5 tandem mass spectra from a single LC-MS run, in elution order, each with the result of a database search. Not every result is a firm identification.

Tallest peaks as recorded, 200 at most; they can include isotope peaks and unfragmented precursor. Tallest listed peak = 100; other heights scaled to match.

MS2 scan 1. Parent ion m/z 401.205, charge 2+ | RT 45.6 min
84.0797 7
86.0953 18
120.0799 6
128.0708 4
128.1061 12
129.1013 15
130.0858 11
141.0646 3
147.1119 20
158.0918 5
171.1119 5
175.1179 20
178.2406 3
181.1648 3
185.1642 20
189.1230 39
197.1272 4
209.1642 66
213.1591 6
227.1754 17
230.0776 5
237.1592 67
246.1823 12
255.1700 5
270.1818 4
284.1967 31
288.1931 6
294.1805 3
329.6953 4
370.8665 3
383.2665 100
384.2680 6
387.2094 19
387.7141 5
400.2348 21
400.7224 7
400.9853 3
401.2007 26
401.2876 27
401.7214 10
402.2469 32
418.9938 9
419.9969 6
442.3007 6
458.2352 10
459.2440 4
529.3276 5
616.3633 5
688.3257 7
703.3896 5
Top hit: unidentified

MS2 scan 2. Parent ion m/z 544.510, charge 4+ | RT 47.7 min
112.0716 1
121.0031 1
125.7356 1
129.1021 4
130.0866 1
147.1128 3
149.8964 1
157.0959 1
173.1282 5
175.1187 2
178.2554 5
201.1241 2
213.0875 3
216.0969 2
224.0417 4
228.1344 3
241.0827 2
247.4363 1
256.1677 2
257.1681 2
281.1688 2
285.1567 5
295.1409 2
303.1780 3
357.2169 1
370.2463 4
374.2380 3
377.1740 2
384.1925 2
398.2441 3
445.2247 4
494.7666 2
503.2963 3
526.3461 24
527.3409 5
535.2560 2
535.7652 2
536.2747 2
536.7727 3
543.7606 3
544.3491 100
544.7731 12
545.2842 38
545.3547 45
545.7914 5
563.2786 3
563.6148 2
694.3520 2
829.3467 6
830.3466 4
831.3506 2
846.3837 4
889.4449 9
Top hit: unknown

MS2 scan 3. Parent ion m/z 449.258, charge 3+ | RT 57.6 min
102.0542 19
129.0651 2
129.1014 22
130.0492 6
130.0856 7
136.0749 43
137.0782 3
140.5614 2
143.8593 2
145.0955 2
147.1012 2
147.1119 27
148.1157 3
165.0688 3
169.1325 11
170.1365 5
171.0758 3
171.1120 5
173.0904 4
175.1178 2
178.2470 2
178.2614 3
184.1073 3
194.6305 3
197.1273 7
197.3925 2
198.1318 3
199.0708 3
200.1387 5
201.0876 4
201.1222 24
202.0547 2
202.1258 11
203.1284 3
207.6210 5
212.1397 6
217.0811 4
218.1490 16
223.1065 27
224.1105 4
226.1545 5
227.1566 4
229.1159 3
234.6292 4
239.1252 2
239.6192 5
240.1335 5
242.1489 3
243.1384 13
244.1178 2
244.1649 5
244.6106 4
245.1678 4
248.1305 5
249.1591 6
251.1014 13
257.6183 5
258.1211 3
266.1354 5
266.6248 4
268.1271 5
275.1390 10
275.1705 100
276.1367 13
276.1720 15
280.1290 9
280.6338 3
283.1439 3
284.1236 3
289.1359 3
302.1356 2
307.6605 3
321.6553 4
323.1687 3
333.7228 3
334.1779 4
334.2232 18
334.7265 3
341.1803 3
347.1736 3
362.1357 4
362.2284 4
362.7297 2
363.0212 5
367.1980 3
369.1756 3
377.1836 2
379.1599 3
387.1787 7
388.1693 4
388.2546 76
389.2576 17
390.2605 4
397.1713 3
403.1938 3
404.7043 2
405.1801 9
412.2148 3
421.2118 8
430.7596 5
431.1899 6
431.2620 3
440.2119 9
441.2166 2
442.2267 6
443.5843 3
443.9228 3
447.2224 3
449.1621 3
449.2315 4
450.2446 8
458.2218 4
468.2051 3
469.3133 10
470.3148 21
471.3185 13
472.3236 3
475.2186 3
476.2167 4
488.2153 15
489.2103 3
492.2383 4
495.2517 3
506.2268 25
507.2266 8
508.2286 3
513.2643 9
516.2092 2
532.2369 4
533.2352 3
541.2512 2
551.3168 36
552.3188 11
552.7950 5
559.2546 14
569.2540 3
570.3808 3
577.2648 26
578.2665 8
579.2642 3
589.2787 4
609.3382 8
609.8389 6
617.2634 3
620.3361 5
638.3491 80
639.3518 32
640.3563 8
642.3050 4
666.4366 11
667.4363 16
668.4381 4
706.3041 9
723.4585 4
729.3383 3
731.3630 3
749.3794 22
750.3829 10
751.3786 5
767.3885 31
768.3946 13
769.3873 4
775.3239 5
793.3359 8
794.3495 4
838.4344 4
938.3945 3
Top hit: none found

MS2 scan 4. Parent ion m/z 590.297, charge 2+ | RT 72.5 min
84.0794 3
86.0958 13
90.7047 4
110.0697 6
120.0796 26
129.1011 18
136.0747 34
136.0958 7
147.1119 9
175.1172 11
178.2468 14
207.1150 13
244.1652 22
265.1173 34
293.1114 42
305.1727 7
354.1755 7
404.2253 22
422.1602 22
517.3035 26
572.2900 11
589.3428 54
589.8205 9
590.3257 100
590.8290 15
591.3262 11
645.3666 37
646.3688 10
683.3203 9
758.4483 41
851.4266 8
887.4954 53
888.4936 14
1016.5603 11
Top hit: EYEAAVEQLK
Match probability: 65%
What each peak is: 147.1119 = y1; 517.3035 = y4; 758.4483 = y7; 887.4954 = y8; 422.1602 = b3; 265.1173 = a2; 86.0958 = immonium L/I; 136.0747 = immonium Y; 888.4936 = y8 13C

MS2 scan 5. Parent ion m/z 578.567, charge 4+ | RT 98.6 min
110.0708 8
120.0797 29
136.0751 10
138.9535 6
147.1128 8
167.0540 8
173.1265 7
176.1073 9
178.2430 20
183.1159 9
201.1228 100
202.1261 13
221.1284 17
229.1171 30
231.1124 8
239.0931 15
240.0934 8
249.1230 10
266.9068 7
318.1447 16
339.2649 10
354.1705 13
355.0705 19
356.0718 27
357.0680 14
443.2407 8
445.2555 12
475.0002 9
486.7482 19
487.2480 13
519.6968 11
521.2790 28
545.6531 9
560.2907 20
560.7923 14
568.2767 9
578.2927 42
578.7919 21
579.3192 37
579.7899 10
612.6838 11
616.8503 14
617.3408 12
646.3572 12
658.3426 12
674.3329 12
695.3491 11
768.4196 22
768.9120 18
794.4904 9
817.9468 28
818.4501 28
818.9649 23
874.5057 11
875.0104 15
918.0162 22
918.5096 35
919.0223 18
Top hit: DLFTSIVDDKHFVNHGILIK
Match probability: 90%
Monoisotopic mass: 2310.2372 Da
Order not fixed by the main ion series: D1-L2, F3-T4, D8-V13, N14-I19
What each peak is: 147.1128 = y1; 794.4904 = y7; 768.4196 = y13++; 817.9468 = y14++; 874.5057 = y15++; 918.0162 = y16++; 229.1171 = b2; 201.1228 = a2; 110.0708 = immonium H; 120.0797 = immonium F; 202.1261 = a2 13C; 818.4501 = y14++ 13C; 875.0104 = y15++ 13C; 918.5096 = y16++ 13C

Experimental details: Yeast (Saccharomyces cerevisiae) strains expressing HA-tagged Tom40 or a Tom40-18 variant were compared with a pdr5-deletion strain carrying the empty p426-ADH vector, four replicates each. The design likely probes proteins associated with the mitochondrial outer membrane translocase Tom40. enzyme=trypsin. Fragmentation used: HCD.